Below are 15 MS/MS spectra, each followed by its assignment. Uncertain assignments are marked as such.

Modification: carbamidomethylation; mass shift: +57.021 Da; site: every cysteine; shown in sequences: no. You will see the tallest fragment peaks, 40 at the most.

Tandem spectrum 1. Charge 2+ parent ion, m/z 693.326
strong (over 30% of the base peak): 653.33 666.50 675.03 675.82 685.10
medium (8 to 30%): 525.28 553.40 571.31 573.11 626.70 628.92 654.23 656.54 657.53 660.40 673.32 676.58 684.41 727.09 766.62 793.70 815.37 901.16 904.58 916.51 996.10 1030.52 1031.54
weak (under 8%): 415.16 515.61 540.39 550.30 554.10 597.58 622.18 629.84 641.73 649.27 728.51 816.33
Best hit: EIINTSTSDYDK [good, 90%]
Chemical formula: C58H92N14O25 | Matched intensity: 22% | Backbone bonds with an ion: 6 of 11 | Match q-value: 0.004 | Order not fixed by the main ion series: T7-S8, D9-K12
Peak identities: 540.39 [y4] | 553.40 [b5-H2O] | 571.31 [b5] | 628.92 [y11^2] | 684.41 [precursor-H2O^2] | 728.51 [y6] | 815.37 [y7] | 816.33 [y7 M+1] | 916.51 [y8] | 1030.52 [y9] | 1031.54 [y9 M+1]

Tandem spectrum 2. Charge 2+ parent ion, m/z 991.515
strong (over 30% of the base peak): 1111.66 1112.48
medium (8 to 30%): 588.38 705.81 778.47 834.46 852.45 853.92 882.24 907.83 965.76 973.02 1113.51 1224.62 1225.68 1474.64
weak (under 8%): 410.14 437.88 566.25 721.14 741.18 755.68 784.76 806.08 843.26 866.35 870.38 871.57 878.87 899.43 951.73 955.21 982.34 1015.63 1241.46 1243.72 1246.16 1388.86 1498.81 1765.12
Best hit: not identified

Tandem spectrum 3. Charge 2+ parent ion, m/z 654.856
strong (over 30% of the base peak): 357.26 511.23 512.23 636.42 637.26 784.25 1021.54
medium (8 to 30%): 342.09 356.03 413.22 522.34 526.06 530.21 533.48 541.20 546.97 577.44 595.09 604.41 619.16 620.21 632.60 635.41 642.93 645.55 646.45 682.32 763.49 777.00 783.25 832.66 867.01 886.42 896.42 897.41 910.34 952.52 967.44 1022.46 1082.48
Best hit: DLLAITSATEFK [firm, 99%]
Chemical formula: C59H97N13O20 | Matched intensity: 18% | Backbone bonds with an ion: 6 of 11 | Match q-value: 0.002 | Order not fixed by the main ion series: D1-L3, A8-T9, E10-K12
Peak identities: 342.09 [b3] | 413.22 [b4] | 526.06 [b5] | 595.09 [y5] | 682.32 [y6] | 783.25 [y7] | 886.42 [b9] | 896.42 [y8] | 897.41 [y8 M+1] | 967.44 [y9]

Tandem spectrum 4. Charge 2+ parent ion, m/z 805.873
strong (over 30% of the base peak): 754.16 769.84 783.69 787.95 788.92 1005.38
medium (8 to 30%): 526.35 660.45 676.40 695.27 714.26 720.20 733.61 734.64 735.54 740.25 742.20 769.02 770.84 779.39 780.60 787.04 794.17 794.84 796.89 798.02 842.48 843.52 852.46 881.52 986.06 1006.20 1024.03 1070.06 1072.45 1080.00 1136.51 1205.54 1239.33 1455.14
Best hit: EFESLYSDGGPGPQK [fair, 65%]
Peak identities: 526.35 [y5] | 796.89 [precursor-H2O^2] | 842.48 [y9] | 1005.38 [y10] | 1006.20 [y10 M+1] | 1205.54 [y12]

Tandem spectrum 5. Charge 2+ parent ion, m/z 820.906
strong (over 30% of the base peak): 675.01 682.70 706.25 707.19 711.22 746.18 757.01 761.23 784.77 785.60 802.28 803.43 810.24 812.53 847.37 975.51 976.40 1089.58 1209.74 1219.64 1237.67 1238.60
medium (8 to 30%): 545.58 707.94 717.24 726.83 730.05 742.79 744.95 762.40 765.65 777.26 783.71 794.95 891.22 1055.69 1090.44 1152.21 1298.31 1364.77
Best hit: IYQFNGATSNIQER [good, 95%]
Chemical formula: C71H109N21O24 | Matched intensity: 28% | Backbone bonds with an ion: 6 of 13 | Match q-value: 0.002 | Order not fixed by the main ion series: I1-Y2, Q3-F4, G6-A7, S9-I11, Q12-R14
Peak identities: 545.58 [y10^2 or y4] | 706.25 [b6-NH3] | 707.19 [b6-NH3 M+1] | 746.18 [y6] | 777.26 [b7-NH3] | 847.37 [y7] | 975.51 [y9] | 1089.58 [y10] | 1090.44 [y10 M+1] | 1209.74 [b11] | 1364.77 [y12]

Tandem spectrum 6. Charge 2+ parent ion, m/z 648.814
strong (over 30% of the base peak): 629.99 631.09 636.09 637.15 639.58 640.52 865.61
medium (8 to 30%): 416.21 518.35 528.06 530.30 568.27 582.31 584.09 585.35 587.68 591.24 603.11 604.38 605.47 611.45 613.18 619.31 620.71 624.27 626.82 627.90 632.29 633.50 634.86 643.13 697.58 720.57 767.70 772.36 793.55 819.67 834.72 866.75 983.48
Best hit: FDDFELNAVAR [fair, 70%]
Peak identities: 416.21 [y4] | 530.30 [y5] | 639.58 [precursor-H2O^2] | 772.36 [y7]

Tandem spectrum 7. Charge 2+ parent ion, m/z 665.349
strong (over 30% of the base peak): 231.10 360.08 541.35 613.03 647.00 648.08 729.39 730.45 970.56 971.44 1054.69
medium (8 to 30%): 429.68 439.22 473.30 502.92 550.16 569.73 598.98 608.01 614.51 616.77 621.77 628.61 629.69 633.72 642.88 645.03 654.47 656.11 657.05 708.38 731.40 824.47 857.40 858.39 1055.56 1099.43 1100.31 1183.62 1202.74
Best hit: unassigned

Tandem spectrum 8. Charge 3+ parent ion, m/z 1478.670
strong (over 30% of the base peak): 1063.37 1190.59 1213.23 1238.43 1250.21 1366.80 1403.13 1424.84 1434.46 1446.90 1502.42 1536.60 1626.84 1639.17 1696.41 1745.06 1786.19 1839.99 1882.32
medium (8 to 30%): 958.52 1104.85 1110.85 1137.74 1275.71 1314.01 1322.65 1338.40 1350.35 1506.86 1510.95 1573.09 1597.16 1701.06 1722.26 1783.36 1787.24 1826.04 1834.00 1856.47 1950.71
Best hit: unknown

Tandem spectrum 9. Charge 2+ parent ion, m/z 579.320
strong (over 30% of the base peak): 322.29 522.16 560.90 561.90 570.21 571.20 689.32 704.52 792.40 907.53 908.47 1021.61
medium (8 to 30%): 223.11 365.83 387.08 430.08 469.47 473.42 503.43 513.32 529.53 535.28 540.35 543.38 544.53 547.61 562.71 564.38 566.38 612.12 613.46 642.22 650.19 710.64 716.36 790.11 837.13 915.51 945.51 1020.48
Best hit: HLDYELVIR [tentative, 55%]
Peak identities: 223.11 [a2] | 387.08 [y3] | 570.21 [precursor-H2O^2] | 792.40 [y6] | 907.53 [y7] | 908.47 [y7 M+1] | 1020.48 [y8]

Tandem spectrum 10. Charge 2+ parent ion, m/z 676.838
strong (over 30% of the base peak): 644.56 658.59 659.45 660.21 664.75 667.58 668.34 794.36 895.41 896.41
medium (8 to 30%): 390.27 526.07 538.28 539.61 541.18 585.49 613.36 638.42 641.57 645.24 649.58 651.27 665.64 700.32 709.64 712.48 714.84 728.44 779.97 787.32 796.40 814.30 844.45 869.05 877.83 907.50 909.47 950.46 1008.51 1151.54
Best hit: EGSALTGSIFGGEK [fair, 75%]
Peak identities: 390.27 [y4] | 541.18 [b6-H2O] | 667.58 [precursor-H2O^2] | 794.36 [y8] | 895.41 [y9] | 896.41 [y9 M+1] | 1008.51 [y10]

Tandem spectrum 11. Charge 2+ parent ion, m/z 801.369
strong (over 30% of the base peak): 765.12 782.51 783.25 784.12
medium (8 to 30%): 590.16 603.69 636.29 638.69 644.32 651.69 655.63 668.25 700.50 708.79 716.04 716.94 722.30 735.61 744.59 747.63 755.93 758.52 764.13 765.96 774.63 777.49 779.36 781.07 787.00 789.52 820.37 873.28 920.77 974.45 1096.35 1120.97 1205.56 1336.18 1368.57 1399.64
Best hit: GEATFFEAEKEESK [tentative, 40%]
Peak identities: 782.51 [b7] | 820.37 [y7] | 1096.35 [y9] | 1368.57 [b12]

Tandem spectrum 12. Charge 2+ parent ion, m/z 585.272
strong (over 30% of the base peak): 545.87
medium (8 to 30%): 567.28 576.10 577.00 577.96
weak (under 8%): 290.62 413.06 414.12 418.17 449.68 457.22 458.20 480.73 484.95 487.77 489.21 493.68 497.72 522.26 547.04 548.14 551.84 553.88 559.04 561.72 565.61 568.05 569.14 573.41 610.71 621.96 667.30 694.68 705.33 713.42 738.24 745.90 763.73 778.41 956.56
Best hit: not identified

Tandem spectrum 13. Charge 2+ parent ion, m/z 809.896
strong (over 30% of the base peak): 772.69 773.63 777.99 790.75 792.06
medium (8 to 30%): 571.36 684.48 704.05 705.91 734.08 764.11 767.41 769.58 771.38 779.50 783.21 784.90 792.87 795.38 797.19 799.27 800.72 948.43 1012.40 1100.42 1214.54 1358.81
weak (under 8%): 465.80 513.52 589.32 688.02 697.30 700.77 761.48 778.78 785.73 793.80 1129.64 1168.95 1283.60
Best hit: [Acetyl]-M[Oxidation]QSDQTVSLRPGGGK [tentative, 60%]
Peak identities: 571.36 [y6] | 684.48 [y7] | 771.38 [y8] | 800.72 [precursor-H2O^2] | 1214.54 [y12] | 1358.81 [b12]

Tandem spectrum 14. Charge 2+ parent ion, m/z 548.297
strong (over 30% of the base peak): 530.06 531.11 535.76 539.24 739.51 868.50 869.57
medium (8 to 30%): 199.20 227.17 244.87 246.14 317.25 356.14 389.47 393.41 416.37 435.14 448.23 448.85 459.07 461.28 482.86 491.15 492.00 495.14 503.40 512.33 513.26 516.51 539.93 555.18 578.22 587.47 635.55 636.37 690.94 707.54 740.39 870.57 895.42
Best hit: LSLM[Oxidation]ELFAR [tentative, 55%]
Peak identities: 246.14 [y2] | 393.41 [y3] | 448.23 [y7^2] | 461.28 [b4] | 539.24 [precursor-H2O^2] | 635.55 [y5] | 895.42 [y7]

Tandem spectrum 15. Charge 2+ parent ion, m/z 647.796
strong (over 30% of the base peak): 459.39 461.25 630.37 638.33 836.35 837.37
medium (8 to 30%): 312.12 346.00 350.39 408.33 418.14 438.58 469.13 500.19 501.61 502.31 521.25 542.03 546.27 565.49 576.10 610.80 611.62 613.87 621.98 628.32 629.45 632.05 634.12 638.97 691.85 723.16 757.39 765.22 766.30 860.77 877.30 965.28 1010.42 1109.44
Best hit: ESIEADEIM[Oxidation]NK [good, 90%]
Chemical formula: C52H87N13O23S | Matched intensity: 24% | Backbone bonds with an ion: 5 of 10 | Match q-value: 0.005 | Order not fixed by the main ion series: E1-I3, D6-E7, M9-K11
Peak identities: 312.12 [b3-H2O] | 408.33 [y3] | 459.39 [b4] | 521.25 [y4] | 638.33 [precursor-H2O^2] | 765.22 [y6] | 766.30 [y6 M+1] | 836.35 [y7] | 965.28 [y8]

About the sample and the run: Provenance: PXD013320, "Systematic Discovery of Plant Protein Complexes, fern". Source organism: Ceratopteris richardii. Native protein complexes of fern (Ceratopteris richardii) frond extract were separated by size exclusion chromatography to profile co-fractionating proteins. Runs are consecutive fractions of a single separation, with no treatment comparison. Cleavage enzyme: trypsin. The mass spectrometer used for acquisition was Orbitrap Fusion. Fragment tolerance: 0.5 m/z.